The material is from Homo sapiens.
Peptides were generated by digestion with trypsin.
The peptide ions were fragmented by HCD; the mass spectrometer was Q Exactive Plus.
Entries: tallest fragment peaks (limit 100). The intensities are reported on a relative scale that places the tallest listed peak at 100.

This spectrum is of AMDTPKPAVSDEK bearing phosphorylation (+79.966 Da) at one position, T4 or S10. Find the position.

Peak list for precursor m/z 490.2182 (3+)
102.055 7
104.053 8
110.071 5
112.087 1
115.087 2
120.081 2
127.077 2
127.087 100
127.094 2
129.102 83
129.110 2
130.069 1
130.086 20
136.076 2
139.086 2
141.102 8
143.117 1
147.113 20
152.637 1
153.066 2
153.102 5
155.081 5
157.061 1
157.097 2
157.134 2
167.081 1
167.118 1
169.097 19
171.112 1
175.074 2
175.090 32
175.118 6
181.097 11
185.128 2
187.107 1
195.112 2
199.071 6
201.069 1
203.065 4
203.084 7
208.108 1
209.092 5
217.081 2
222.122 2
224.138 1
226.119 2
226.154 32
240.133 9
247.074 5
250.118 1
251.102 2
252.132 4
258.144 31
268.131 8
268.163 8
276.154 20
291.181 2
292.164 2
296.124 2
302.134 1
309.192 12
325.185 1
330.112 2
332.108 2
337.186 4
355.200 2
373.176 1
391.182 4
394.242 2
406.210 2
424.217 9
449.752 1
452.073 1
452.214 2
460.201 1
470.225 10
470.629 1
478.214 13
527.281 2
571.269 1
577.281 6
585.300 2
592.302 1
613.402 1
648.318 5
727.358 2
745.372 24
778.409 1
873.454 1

With the modification at T4, the peptide reads AMDT[Phospho]PKPAVSDEK. y4 at 478.214, y5 at 577.281 and y7 at 745.372 will fit T4 but will not fit S10.

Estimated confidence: 0.99
Fragment matches:
- 102.055: imm(E)
- 104.053: imm(M)
- 129.102: y1-H2O
- 130.069: y2-NH3²⁺
- 130.086: y1-NH3
- 147.113: y1
- 175.090: a2
- 203.084: b2
- 258.144: y2-H2O
- 268.163: int PAV
- 276.154: y2
- 302.134: int VSD
- 332.108: int SDE
- 355.200: int PAVS
- 391.182: y3
- 394.242: int PKPA
- 460.201: y4-H2O
- 470.225: int PAVSD
- 478.214: y4
- 527.281: y10-H3PO4²⁺
- 577.281: y5
- 648.318: y6
- 727.358: y7-H2O
- 745.372: y7